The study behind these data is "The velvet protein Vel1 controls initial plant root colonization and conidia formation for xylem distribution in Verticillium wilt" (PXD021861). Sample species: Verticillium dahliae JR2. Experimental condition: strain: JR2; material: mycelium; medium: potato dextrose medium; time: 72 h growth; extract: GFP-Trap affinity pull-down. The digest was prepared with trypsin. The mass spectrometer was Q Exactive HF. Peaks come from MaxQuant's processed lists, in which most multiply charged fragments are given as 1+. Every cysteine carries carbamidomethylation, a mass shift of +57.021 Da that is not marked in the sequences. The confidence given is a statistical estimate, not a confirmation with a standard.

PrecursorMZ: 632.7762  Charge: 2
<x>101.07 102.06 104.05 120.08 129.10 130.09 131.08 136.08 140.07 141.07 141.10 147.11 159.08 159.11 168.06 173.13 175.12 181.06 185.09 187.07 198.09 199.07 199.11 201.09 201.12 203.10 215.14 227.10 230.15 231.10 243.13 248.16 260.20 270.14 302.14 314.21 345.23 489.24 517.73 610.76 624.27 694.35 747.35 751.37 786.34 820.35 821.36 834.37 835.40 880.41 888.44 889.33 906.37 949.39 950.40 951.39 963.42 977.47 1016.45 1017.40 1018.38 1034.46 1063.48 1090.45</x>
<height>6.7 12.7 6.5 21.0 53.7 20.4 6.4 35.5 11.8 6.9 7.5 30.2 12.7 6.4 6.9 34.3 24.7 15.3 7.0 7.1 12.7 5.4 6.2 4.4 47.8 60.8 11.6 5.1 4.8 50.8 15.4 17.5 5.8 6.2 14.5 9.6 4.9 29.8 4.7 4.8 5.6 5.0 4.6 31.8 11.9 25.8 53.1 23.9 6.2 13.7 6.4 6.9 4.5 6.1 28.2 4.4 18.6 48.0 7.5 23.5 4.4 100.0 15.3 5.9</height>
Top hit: unassigned